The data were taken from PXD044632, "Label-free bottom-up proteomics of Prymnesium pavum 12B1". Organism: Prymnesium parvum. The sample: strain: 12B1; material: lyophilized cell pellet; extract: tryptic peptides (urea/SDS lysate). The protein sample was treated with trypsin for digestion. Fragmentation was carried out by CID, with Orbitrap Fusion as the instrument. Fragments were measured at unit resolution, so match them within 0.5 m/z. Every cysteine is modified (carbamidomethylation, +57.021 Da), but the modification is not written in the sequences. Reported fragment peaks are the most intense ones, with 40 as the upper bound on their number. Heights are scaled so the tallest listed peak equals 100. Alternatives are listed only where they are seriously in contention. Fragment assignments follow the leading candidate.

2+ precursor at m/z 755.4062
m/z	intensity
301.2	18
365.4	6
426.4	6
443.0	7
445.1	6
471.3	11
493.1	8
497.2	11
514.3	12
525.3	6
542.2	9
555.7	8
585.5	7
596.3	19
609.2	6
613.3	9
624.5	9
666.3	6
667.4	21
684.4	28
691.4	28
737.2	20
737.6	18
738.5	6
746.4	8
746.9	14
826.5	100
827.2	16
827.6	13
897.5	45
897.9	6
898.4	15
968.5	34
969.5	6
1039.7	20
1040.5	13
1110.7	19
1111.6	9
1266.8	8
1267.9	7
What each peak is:
301.2 b3
471.3 b5
497.2 y4-NH3
514.3 y4
525.3 b6-NH3
542.2 b6
555.7 y11++
585.5 a7
596.3 b7-NH3
613.3 b7
666.3 b8-H2O
667.4 b8-NH3
684.4 b8
746.4 precursor-H2O++
826.5 y7
897.5 y8
968.5 y9
969.5 y9 isotope
1039.7 y10
1040.5 y10 isotope
1110.7 y11 or b12
1266.8 b13
1267.9 b13 isotope
Peptide matches: {"SNVVAAAAPSQNRPK": 0.99}
Chemical formula: C63H108N22O21
Backbone bonds with an ion: 8 of 14
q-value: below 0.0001
From protein: cGMP-dependent protein kinase (AB1Y20_020340, A0AB34JUU7)
Residues whose order the peaks leave open: S1-V3, P9-Q11, N12-R13, P14-K15